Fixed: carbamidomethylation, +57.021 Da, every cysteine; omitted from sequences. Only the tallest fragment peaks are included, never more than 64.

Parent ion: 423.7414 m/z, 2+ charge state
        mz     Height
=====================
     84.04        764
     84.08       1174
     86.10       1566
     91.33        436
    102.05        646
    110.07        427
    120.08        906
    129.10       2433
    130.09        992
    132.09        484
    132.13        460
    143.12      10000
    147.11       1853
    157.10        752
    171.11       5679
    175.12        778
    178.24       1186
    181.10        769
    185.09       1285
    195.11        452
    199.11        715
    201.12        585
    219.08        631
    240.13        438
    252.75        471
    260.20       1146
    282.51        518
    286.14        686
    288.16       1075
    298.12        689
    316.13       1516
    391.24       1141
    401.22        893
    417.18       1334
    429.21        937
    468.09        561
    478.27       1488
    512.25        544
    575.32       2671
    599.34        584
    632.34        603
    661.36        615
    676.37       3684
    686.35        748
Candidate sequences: {"AVTPSMLK": "high, 99%"}
PTMs: none
Molecular formula: C37H67N9O11S
Theoretical neutral mass: 845.4681 Da
Share of listed intensity explained: 78%
Assignments: 147.11 -> y_1, 260.20 -> y_2, 391.24 -> y_3, 478.27 -> y_4, 575.32 -> y_5, 288.16 -> y_5^2, 676.37 -> y_6, 171.11 -> b_2, 129.10 -> y_1-18, 130.09 -> y_1-17, 143.12 -> a_2, 157.10 -> PS-28 internal, 181.10 -> TP-18 internal, 185.09 -> PS internal, 199.11 -> TP internal, 201.12 -> VT internal, 219.08 -> SM internal, 286.14 -> TPS internal, 298.12 -> PSM-18 internal, 316.13 -> PSM internal, 417.18 -> TPSM internal, 429.21 -> PSML internal, 84.08 -> imm K-17, 86.10 -> imm L/I

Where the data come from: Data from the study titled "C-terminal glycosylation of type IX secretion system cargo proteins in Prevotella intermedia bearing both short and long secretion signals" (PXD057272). In terms of species, the sample is from Prevotella intermedia ATCC 25611 = DSM 20706. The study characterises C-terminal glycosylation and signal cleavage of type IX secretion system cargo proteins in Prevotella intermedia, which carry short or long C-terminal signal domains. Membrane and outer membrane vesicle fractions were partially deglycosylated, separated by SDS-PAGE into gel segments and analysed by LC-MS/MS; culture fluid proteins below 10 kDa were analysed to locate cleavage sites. Anaerobic culture 24 h; membrane, vesicle and culture fluid fractions; partial TFMS deglycosylation; SDS-PAGE into 12 gel segments, in-gel trypsin digestion; nanoLC-MS/MS on Orbitrap Fusion Lumos with FAIMS (-25/-45 V), HCD and targeted CID. Experimental condition: strain: ATCC 25611; medium: brain-heart infusion and tryptic soy broth with hemin, vitamin K and cysteine; time: 24 h growth. The digest was prepared with trypsin. The instrument was Orbitrap Fusion Lumos.